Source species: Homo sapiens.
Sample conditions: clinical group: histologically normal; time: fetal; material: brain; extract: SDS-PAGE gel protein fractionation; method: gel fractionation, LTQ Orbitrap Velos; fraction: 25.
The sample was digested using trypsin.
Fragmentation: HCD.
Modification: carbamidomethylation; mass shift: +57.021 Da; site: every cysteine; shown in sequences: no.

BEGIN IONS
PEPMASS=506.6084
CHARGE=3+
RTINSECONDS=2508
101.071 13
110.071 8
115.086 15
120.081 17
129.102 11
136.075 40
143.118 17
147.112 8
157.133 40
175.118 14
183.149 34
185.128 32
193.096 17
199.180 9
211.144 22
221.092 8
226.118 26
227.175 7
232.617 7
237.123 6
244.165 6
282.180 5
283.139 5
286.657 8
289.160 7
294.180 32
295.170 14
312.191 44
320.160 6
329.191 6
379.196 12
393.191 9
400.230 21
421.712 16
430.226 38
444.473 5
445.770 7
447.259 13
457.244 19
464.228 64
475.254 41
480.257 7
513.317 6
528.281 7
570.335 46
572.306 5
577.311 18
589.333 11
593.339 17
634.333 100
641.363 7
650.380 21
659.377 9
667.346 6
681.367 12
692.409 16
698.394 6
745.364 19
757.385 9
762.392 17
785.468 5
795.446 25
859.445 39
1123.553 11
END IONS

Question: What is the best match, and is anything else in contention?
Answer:
1. LAPITYPQGLAM[+15.9949]AR [very high]

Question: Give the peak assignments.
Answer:
y1: 175.118
y3: 393.191
y4: 464.228
y4^2: 232.617
y5: 577.311
y5^2: 289.160
y6: 634.333
y7: 762.392
y8: 859.445
y8^2: 430.226
y10: 1123.553
y12^2: 667.346
b2: 185.128
b3: 282.180
b6: 659.377
y3-CH4SO: 329.191
y4-CH4SO: 400.230
y5-CH4SO: 513.317
y6-CH4SO: 570.335
y7-CH4SO: 698.394
y7-NH3: 745.364
y8-CH4SO: 795.446
y8-NH3^2: 421.712
b6-H2O: 641.363
a2: 157.133
int. PI-CO: 183.149
int. PI: 211.144
int. PQ: 226.118
int. PQG: 283.139
int. PIT-H2O: 294.180
int. PIT: 312.191
int. PITY: 475.254
int. PITYP: 572.306
immonium Q: 101.071
immonium Y: 136.075